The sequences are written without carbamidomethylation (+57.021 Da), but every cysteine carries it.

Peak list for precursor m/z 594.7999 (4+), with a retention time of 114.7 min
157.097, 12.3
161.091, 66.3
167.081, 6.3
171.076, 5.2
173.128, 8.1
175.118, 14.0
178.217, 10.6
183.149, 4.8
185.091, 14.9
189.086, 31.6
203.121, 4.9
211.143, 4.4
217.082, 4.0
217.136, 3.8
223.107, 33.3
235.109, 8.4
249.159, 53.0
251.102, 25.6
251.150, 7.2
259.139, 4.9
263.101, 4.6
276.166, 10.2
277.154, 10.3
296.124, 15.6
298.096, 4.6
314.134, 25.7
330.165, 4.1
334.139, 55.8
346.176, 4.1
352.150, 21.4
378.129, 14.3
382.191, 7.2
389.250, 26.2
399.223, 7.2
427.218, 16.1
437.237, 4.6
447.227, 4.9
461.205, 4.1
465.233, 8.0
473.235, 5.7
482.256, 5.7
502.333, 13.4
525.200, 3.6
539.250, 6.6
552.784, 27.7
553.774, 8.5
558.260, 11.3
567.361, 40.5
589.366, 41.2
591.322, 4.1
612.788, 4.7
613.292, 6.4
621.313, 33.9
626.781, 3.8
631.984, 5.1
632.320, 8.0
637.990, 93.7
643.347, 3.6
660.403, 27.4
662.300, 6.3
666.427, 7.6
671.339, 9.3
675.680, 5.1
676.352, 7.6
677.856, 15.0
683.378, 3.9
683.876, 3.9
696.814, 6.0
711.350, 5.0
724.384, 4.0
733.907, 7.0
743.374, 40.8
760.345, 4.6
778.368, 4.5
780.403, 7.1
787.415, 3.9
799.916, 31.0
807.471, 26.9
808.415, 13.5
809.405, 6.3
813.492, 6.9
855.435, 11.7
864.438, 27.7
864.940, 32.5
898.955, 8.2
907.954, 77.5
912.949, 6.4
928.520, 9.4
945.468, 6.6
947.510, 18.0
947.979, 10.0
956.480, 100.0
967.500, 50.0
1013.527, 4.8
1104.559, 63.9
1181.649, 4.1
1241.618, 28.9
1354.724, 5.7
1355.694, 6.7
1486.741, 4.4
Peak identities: y1 (175.118) | y2 (276.166) | y3 (389.250) | y4 (502.333) | y5 (589.366) | y6 (660.403) | y7 (807.471) | y8 (967.500) | y9 (1104.559) | y9 2+ (552.784) | y10 (1241.618) | y10 2+ (621.313) | y11 2+ (677.856) | y12 2+ (743.374) | y13 2+ (799.916) | y14 2+ (864.438) | y15 2+ (907.954) | y16 2+ (956.480) | y16 3+ (637.990) | y17 3+ (675.680) | b2 (189.086) | b3 (352.150) | b4 (465.233) | y2-NH3 (259.139) | y14-H2O 2+ (855.435) | y15-H2O 2+ (898.955) | b2-H2O (171.076) | b3-H2O (334.139) | b4-H2O (447.227) | b7-H2O (760.345) | a2 (161.091) | a4 (437.237) | internal-PS-CO (157.097) | internal-PS-H2O (167.081) | internal-LP-CO (183.149) | internal-PS (185.091) | internal-LP (211.143) | internal-SE (217.082) | internal-SY-CO (223.107) | internal-YL-CO (249.159) | internal-SY (251.102) | internal-LH (251.150) | internal-YL (277.154) | internal-PSE-H2O (296.124) | internal-HC (298.096) | internal-PSE (314.134) | internal-SEI (330.165) | internal-MLH (382.191) | internal-LPSE (427.218) | internal-SEIM (461.205) | internal-PSEIM (558.260) | internal-PSEIML (671.339) | y14 2+ isotope (864.940)
Possible sequences:
1) TSYLPSEIMLHHCFASLLTR	99%
Mods: only the fixed ones
Formula: C106H166N28O30S2
Theoretical neutral mass: 2375.1766 Da
Error: -2.6 ppm
Intensity explained: 79%
Bond coverage: 18 of 19
Protein: Inward rectifier potassium channel 13 (KCNJ13, O60928)
Position in protein: 286-305
Organism: Homo sapiens
Observed mass: 2375.170 Da

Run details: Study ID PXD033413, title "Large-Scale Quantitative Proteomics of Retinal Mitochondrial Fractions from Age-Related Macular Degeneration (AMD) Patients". Sample: Homo sapiens. RPE pellets freeze/thawed, differential centrifugation to organelle-enriched fraction; surfactant cocktail extraction, precipitation, on-pellet tryptic digestion; nano-LC (65 cm C18, 180 min) Orbitrap Fusion Lumos DDA, HCD, 240k MS1 (IonStar label-free). Digested with trypsin. For these measurements the instrument was Orbitrap Fusion Lumos.